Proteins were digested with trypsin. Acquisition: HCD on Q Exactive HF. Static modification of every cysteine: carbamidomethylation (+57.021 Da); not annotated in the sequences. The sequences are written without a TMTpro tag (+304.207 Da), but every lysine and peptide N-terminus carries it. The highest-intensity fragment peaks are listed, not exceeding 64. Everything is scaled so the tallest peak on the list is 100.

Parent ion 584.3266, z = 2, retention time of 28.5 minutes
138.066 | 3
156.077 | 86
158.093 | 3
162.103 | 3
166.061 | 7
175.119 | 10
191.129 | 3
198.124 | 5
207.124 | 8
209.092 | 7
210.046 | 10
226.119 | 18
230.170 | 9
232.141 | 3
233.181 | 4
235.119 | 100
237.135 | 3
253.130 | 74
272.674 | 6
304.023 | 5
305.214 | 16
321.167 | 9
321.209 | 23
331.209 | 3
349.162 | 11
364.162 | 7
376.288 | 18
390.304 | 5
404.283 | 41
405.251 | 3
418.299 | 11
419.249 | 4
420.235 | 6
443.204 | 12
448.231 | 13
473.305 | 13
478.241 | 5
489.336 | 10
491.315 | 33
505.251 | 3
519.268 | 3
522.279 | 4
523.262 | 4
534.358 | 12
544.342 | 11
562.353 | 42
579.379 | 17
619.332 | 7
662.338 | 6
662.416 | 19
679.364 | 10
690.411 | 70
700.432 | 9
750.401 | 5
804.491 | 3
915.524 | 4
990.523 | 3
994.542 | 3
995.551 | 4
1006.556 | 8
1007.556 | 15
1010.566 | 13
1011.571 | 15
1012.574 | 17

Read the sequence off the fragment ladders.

The precursor ion at m/z 584.3266 carries charge 2+, so its neutral mass is 1166.639 Da.

y series (read from the C-terminus; start 19.018, water plus a proton):
y1 156.077: +137.059 = H
y2 253.130: +97.053 = P
y4 478.241: +225.111 = a gap, perhaps P + Q
Spacing between the final y ion and MH+: 689.40 = a gap, left open

The b ladder begins at 1.007 (a proton) and is read from the N-terminus:
b1 404.283: +403.276 = V with the terminal +304.21
b2 491.315: +87.032 = S
b3 562.353: +71.038 = A
b4 690.411: +128.058 = Q
b6 915.524: +225.113 = a gap, perhaps P + Q
b7 1012.574: +97.050 = P
From the last b ion up to MH+ less water: 137.06 = H

The steps fix VSAQ[225.113]PH, where a mass stands for residues that they leave open.

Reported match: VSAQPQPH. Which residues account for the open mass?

225.113 = PQ (calculated 225.111)
Peptide mass: 1166.637 Da (calculated).

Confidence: confident, 99%
Assigned peaks:
138.066 → y1-H2O
156.077 → y1
198.124 → int. QP-CO
226.119 → int. QP
235.119 → y2-H2O
253.130 → y2
305.214 → tag ion
364.162 → y3-NH3
376.288 → a1
404.283 → b1
473.305 → b2-H2O
478.241 → y4
491.315 → b2
534.358 → a3
544.342 → b3-H2O
562.353 → b3
662.416 → a4
690.411 → b4
915.524 → b6
995.551 → b7-NH3
1012.574 → b7
Another precursor seems to contribute: LAPGGHVGR [z=2] - y1 175.119, y2 232.141, y3 331.209, b2 489.336, y7 679.364, b5 700.432, y8 750.401